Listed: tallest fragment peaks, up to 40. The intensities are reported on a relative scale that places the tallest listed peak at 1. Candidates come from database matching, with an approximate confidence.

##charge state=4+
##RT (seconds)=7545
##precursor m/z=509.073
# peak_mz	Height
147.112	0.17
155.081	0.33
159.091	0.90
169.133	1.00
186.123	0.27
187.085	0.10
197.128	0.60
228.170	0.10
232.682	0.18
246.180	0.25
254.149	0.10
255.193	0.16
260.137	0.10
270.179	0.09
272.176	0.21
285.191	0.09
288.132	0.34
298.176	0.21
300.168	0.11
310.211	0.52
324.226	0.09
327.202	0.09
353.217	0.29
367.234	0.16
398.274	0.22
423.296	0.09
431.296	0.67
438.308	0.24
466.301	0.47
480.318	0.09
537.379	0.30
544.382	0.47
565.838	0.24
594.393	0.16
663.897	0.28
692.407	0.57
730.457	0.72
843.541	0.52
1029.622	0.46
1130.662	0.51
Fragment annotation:
147.112  y1 +K
246.180  y2 +V
431.296  y4 +GK
544.382  y5 +L
730.457  y6 +W
843.541  y7 +L
1029.622  y8 +W
1130.662  y9 +T
565.838  y9++
663.897  y11++ +PV
692.407  y12++ +G
228.170  b2 +VK
537.379  b5 +PVL
155.081  int. GP
169.133  int. PV-CO
186.123  int. GK
197.128  int. PV
254.149  int. GPV
260.137  int. TW-CO
272.176  int. WL-CO
285.191  int. GKV
288.132  int. TW
298.176  int. PVT
300.168  int. WL
310.211  int. PVL
367.234  int. LGPV
398.274  int. LGKV
423.296  int. PVLL
438.308  int. KPVL
480.318  int. PVLLG
159.091  immonium W
Sequence: VKPVLLGPVTWLWLGKVK
Confidence in the match: 99%
Modifications: none
Chemical formula: C102H165N23O20
Calculated mass: 2032.2601 Da
Share of listed intensity explained: 87%
Bonds covered: 12 of 17
Order taken from the database: V1-K2, P3-L5, P8-V9, G15-K16

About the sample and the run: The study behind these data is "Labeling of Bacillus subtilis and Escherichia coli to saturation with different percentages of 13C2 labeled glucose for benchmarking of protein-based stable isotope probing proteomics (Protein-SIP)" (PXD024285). Organisms in this study: Escherichia coli and Bacillus subtilis subsp. subtilis 6051-HGW. Benchmark for protein-based stable isotope probing: Escherichia coli and Bacillus subtilis pure cultures were grown to saturation labeling with glucose in which 0 to 10% was replaced by single-carbon labeled 13C2 glucose (eight levels, triplicate cultures). Proteomes were measured to test algorithms estimating 13C content of peptides. Sample conditions: strain: K12; material: cells; medium: M9 minimal medium with glucose; treatment: glucose-2-13C labeling; dose: 0% 13C2 glucose (natural abundance). Cleavage enzyme: trypsin. How were the spectra acquired? On Q Exactive Plus, using HCD.